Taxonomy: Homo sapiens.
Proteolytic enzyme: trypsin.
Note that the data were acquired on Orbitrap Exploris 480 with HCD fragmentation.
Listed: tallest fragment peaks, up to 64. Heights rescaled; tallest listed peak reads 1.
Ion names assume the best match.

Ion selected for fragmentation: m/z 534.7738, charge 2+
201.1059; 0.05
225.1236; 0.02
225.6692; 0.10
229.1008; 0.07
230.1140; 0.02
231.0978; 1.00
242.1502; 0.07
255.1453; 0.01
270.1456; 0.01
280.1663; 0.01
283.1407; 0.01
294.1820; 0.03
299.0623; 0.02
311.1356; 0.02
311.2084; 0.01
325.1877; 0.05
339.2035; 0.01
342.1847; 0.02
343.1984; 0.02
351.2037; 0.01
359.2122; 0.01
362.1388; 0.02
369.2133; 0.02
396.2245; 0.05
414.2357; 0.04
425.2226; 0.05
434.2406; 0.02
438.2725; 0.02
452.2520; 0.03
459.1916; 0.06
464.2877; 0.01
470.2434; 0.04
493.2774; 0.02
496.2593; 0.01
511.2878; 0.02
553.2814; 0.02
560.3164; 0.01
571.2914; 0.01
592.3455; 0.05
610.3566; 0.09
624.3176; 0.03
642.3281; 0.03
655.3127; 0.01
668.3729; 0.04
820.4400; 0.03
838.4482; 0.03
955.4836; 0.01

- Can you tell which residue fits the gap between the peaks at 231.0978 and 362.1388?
  The residue mass of methionine (M) is 131.0405, which matches the gap of 131.0410.

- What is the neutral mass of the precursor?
  Neutral mass: 1067.533 Da; formula: (m/z − 1.00728) × 2.

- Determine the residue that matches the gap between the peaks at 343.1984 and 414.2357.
  Between the peaks lies a gap of 71.0373, matching alanine (A), for which the residue mass is 71.0371.

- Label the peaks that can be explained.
  y_2 +PD 231.0978, y_3 +M 362.1388, y_4 +P 459.1916, y_6 +PV 655.3127, b_2 +LQ 242.1502, b_3 +T 343.1984, b_4 +A 414.2357, b_5 +P 511.2878, b_6 +V 610.3566, b_8 +PM 838.4482, b_2-NH3 225.1236, b_3-H2O 325.1877, b_4-H2O 396.2245, b_5-H2O 493.2774, b_6-H2O 592.3455, b_8-H2O 820.4400, PM-CO internal 201.1059, PM internal 229.1008, QT internal 230.1140, TAP internal 270.1456, PVP internal 294.1820, TAPV internal 369.2133, PVPM internal 425.2226

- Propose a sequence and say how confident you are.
  LQTAPVPMPD (confidence 99%)

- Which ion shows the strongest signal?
  At m/z 231.0978 the ion is y_2, which denotes the last 2 residues (PD), charge 1+.